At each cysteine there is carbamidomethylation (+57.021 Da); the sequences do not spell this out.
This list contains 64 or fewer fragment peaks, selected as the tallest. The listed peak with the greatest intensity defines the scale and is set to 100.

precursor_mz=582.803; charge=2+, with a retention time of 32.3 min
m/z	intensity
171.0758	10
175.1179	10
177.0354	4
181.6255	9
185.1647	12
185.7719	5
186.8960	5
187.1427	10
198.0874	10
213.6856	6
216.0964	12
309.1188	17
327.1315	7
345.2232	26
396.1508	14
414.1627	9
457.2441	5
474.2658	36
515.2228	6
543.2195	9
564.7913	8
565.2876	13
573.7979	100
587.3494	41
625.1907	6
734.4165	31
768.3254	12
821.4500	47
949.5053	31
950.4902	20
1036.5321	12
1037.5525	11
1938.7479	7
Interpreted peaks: 175.1179 is y1, 345.2232 is y3, 474.2658 is y4, 587.3494 is y5, 734.4165 is y6, 821.4500 is y7, 949.5053 is y8, 1036.5321 is y9, 216.0964 is b2, 198.0874 is b2-H2O, 327.1315 is b3-NH3, 414.1627 is b4-NH3, 573.7979 is precursor-H2O++
Likeliest peptide: QSQSFIEGLR (near certain)
Share of listed intensity explained: 66%
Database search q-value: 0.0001
From protein: Uncharacterized protein YML020W (YML020W, Q03722)
Residues: 470-479
Stretches of unproven order: G8-L9

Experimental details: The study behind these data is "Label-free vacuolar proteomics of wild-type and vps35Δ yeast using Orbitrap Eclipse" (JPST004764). Species: Saccharomyces cerevisiae. The study asks which proteins, especially retromer cargoes, accumulate in the vacuole when the retromer subunit Vps35 is missing. Vacuoles were isolated from wild-type and vps35 deletion budding yeast grown to stationary phase and compared by label-free proteomics. Conditions of this sample: strain: BY4741; material: isolated vacuoles; genotype: vps35 deletion; time: stationary phase. Enzymatic digestion was performed using trypsin. Tandem mass spectra were obtained on Orbitrap Eclipse by means of HCD fragmentation.